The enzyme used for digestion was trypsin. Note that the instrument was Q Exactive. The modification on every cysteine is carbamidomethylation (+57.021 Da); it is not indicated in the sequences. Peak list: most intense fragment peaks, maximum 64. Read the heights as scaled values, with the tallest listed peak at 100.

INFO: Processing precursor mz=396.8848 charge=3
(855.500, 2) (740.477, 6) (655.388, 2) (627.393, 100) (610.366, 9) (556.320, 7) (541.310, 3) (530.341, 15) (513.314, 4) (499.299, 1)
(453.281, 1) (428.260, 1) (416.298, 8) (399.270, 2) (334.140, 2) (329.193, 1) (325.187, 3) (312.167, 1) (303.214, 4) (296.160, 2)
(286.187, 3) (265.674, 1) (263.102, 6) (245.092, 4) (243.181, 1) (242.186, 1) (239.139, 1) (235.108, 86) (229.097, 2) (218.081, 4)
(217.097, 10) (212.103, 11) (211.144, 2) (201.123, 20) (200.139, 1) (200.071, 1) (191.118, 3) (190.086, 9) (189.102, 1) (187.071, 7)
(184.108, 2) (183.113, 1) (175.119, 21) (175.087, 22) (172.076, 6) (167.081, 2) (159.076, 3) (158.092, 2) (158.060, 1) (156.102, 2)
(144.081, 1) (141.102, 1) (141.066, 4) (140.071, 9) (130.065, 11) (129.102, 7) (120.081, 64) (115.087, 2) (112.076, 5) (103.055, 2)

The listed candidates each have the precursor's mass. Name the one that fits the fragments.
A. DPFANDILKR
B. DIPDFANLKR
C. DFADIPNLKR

Candidate C.

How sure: confident, 99%
Peak assignments: 120.081 Imm-F | 158.092 y(1)-NH3+ | 159.076 int(AD-CO) | 175.119 y(1)+ | 184.108 int(PN-CO) | 187.071 int(AD) | 200.139 y(3)-NH3++ | 211.144 int(IP) | 212.103 int(PN) | 235.108 a(2)+ | 242.186 int(LK) | 245.092 b(2)-H2O+ | 263.102 b(2)+ | 265.674 y(4)++ | 286.187 y(2)-NH3+ | 303.214 y(2)+ | 325.187 int(IPN) | 334.140 b(3)+ | 399.270 y(3)-NH3+ | 416.298 y(3)+ | 428.260 y(7)++ | 453.281 int(PNLK) | 513.314 y(4)-NH3+ | 530.341 y(4)+ | 610.366 y(5)-NH3+ | 627.393 y(5)+ | 740.477 y(6)+ | 855.500 y(7)+